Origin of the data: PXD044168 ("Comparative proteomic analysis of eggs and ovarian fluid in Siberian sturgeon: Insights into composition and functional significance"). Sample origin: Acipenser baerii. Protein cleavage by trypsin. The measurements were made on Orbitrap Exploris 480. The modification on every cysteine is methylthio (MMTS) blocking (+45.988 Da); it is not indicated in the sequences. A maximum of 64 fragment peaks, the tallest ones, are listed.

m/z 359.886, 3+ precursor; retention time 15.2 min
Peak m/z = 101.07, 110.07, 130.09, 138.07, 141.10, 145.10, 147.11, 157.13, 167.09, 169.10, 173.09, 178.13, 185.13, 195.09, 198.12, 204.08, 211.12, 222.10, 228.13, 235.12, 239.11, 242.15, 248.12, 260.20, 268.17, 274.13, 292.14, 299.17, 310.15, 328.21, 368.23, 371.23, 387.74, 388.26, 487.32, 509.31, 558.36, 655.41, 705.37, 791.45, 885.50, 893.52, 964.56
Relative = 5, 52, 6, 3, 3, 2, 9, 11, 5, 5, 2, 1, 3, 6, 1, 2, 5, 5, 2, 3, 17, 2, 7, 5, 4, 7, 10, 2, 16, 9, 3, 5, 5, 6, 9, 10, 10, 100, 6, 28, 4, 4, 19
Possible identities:
* LATHPAVQLK: 99%
Intensity explained: 80%; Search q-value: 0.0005; Protein match: Vitellogenin-like (AOXY_G13922, A0AAD8G1Q3); Precursor neutral mass: 1076.636 Da; Peptide ends: one end was not made by the enzyme; Residues whose order the peaks leave open: T3-H4
Explained peaks: {"147.11": "y1", "260.20": "y2", "388.26": "y3", "487.32": "y4", "558.36": "y5", "655.41": "y6", "328.21": "y6++", "893.52": "y8", "964.56": "y9", "185.13": "b2", "130.09": "y1-NH3", "371.23": "y3-NH3", "268.17": "b3-H2O", "157.13": "a2", "141.10": "int. PA-CO", "145.10": "int. AT-CO", "169.10": "int. PA", "173.09": "int. AT", "211.12": "int. TH-CO", "228.13": "int. VQ", "235.12": "int. HP", "239.11": "int. TH", "242.15": "int. QL", "292.14": "int. ATH-H2O", "299.17": "int. AVQ", "310.15": "int. ATH", "509.31": "int. PAVQL", "101.07": "imm(Q)", "110.07": "imm(H)"}